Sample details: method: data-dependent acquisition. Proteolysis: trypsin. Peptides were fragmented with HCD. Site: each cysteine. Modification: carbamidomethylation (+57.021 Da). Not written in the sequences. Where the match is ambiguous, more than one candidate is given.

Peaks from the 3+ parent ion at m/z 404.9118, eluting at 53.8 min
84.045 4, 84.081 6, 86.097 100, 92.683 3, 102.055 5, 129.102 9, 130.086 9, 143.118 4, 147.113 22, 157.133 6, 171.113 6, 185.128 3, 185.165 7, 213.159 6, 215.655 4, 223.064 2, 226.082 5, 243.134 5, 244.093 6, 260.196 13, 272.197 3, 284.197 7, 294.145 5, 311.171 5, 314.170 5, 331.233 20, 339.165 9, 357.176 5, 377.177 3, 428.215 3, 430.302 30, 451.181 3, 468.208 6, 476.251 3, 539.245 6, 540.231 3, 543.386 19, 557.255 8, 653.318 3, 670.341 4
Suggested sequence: ENLEALLVALK
ID confidence: 99%
Explained intensity: 94%
Backbone bonds with an ion: 8 of 10
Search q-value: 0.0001
Precursor neutral mass: 1211.714 Da
Order not shown by the fragments: E1-N2, E4-A5
Marked peaks:
84.045 4 [Imm-E-18], 84.081 6 [Imm-K-17], 86.097 100 [Imm-L/I], 92.683 3 [unknown], 102.055 5 [a(1)], 129.102 9 [y(1)-18], 130.086 9 [y(1)-17], 143.118 4 [VA-28 internal], 147.113 22 [y(1)], 157.133 6 [AL-28 internal], 171.113 6 [VA internal], 185.128 3 [AL internal], 185.165 7 [LV-28 internal], 213.159 6 [LV internal], 215.655 4 [y(4)(2+)], 223.064 2 [unknown], 226.082 5 [b(2)-18], 243.134 5 [LE internal], 244.093 6 [b(2)], 260.196 13 [y(2)], 272.197 3 [y(5)(2+)], 284.197 7 [LVA internal], 294.145 5 [unknown], 311.171 5 [unknown], 314.170 5 [LEA internal], 331.233 20 [y(3)], 339.165 9 [b(3)-18], 357.176 5 [b(3)], 377.177 3 [unknown], 428.215 3 [NLEA internal], 430.302 30 [y(4)], 451.181 3 [unknown], 468.208 6 [b(4)-18], 476.251 3 [unknown], 539.245 6 [b(5)-18], 540.231 3 [b(5)-17], 543.386 19 [y(5)], 557.255 8 [b(5)], 653.318 3 [b(6)-17], 670.341 4 [b(6)]